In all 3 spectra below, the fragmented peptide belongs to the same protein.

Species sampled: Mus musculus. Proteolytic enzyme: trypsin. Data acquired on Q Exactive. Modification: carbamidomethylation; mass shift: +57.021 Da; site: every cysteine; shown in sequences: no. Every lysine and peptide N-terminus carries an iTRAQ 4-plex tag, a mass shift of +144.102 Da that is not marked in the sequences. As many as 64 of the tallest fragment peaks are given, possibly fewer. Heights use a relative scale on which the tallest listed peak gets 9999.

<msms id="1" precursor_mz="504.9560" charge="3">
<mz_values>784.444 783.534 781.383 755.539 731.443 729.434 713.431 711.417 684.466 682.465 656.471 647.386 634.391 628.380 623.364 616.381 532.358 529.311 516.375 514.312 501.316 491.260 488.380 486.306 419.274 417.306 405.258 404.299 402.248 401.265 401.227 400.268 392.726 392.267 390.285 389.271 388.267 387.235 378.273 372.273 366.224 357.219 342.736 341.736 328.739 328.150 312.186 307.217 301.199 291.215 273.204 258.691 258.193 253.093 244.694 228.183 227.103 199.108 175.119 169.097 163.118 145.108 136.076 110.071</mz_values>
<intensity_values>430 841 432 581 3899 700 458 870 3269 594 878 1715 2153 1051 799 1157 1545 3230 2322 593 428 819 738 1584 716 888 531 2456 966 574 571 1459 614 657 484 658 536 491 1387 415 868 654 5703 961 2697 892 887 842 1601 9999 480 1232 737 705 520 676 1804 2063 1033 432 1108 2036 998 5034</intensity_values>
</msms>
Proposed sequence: GVVEVTHDLQK, probability 0.99
Fragment annotation: imm(H) 110.071, tag ion 145.108, a2 273.204, y1 291.215, b2 301.199, a3 372.273, y5(2+) 392.726, b3 400.268, y2-H2O 401.265, y2-NH3 402.248, y2 419.274, b8(2+) 491.260, a4 501.316, b4 529.311, y3 532.358, b5 628.380, y4 647.386, b6-H2O 711.417, b6 729.434, y5 784.444

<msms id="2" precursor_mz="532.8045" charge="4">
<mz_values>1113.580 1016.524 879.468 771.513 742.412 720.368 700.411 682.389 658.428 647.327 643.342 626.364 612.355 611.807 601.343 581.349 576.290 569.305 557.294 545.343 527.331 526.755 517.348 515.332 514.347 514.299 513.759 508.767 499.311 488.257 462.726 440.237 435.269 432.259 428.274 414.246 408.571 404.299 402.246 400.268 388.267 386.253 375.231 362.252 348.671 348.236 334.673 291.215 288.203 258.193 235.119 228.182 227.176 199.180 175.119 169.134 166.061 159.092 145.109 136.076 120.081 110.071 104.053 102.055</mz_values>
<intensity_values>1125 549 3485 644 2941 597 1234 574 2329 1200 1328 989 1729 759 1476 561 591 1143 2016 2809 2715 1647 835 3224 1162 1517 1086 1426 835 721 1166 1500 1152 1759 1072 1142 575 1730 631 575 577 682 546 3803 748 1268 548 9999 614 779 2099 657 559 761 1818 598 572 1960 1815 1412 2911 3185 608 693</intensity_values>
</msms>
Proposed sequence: LSSLIILMPHHVEPLER, probability 0.99
Fragment annotation: imm(E) 102.055, imm(M) 104.053, imm(H) 110.071, tag ion 145.109, y1 175.119, b1 258.193, b3-H2O 414.246, b3 432.259, y7(2+) 440.237, y8(2+) 508.767, y4 514.299, a4 517.348, b4-H2O 527.331, b4 545.343, y9(2+) 557.294, y5 643.342, b5 658.428, y6 742.412, b6 771.513, y7 879.468, y8 1016.524, y9 1113.580

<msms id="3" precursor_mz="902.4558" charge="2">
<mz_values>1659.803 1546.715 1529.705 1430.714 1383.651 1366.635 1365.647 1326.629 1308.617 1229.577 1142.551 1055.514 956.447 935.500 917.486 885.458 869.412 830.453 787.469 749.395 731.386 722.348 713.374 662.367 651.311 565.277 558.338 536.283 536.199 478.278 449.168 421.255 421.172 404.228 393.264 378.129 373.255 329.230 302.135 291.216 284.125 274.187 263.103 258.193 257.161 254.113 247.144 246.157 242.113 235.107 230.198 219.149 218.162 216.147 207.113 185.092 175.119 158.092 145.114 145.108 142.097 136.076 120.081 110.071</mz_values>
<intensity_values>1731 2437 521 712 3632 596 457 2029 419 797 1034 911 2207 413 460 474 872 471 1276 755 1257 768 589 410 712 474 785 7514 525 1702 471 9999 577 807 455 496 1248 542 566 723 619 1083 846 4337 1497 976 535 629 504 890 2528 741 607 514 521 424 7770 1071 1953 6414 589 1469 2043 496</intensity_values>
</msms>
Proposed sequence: LYGPSSVSFADDFVR, probability 0.99
Fragment annotation: imm(F) 120.081, imm(Y) 136.076, tag ion 145.108, y1-NH3 158.092, y1 175.119, PS internal 185.092, SF-CO internal 207.113, FV-CO internal 219.149, a1 230.198, SF internal 235.107, GPS internal 242.113, FV internal 247.144, y2-NH3 257.161, b1 258.193, DF internal 263.103, y2 274.187, DDF internal 378.129, a2 393.264, y3-NH3 404.228, SFAD internal 421.172, b2 421.255, FADD internal 449.168, b3 478.278, y4 536.283, y5 651.311, b5 662.367, y6 722.348, b6-H2O 731.386, b6 749.395, b7-H2O 830.453, y7 869.412, b8-H2O 917.486, b8 935.500, y8 956.447, y9 1055.514, y10 1142.551, y11 1229.577, y12-H2O 1308.617, y12 1326.629, b12-H2O 1365.647, y13-NH3 1366.635, b12 1383.651, y14-NH3 1529.705, y14 1546.715

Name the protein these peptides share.
Serpin H1 (Serpinh1, P19324).

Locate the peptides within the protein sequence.
LYGPSSVSFADDFVR (133-147), LSSLIILMPHHVEPLER (263-279), GVVEVTHDLQK (308-318).

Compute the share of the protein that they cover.
43 of 417 amino acid residues (10%).